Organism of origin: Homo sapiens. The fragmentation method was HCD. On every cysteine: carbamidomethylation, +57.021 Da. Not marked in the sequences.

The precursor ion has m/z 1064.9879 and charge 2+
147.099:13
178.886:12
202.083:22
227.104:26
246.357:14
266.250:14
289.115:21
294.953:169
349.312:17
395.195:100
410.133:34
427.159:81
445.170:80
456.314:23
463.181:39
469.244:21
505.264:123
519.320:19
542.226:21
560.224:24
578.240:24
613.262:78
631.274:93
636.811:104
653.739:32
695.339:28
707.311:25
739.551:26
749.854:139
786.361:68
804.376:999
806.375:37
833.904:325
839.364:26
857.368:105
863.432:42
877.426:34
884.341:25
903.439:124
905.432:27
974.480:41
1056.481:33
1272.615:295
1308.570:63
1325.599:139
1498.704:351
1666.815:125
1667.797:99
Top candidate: SSNSSPAPEPNSAVPSDGTEAK
Match confidence: 0.99
Modified residues: none; Theoretical neutral mass: 2127.9556 Da; Intensity explained: 83%; From protein: B-cell CLL/lymphoma 7 protein family member A (BCL7A, Q4VC05); Residues: 110-131; Taxon: Homo sapiens; Neutral mass: 2127.961 Da
Interpreted peaks: 202.083 SN internal, 227.104 PE internal, 289.115 b3, 395.195 PAPE internal, 445.170 b5-H2O, 463.181 b5, 469.244 PNSAV internal, 505.264 y5, 542.226 b6-H2O, 560.224 b6, 613.262 b7-H2O, 631.274 b7, 636.811 y13^2+, 707.311 y7, 749.854 y15^2+, 786.361 y8-H2O, 804.376 y8, 833.904 y17^2+, 839.364 b9-H2O, 857.368 b9, 877.426 y18^2+, 903.439 y9, 974.480 y10, 1056.481 precursor-NH3^2+, 1272.615 y13, 1308.570 b14-NH3, 1325.599 b14, 1498.704 y15, 1666.815 y17